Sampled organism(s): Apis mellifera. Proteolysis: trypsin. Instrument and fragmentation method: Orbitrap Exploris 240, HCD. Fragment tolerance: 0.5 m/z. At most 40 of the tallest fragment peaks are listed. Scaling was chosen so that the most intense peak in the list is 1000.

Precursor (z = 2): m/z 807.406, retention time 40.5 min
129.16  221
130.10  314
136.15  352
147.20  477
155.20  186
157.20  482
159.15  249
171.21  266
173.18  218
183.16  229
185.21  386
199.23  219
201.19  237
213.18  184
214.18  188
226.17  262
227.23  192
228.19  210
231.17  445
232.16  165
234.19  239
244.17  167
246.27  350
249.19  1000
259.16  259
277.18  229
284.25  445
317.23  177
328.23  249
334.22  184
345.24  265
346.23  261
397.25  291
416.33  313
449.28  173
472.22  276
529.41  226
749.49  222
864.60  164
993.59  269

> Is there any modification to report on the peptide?
No, none.

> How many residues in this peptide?
15 residues in total.

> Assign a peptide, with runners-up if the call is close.
EFSGSLEDGYLAVVK (0.99)

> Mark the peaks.
  129.16 y1-H2O
  130.10 y1-NH3
  136.15 immonium Y
  147.20 y1
  228.19 y2-H2O
  246.27 y2
  249.19 a2
  259.16 b2-H2O
  277.18 b2
  328.23 y3-NH3
  345.24 y3
  416.33 y4
  529.41 y5
  749.49 y7
  864.60 y8
  993.59 y9

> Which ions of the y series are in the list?
y1, y2, y3, y4, y5, y7, y8 and y9.

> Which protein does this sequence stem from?
Annexin (LOC409533, A0A7M7TFN0), residues 234 to 248.

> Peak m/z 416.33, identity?
At m/z 416.33: y4, corresponding to the last 4 residues (AVVK), charge 1+.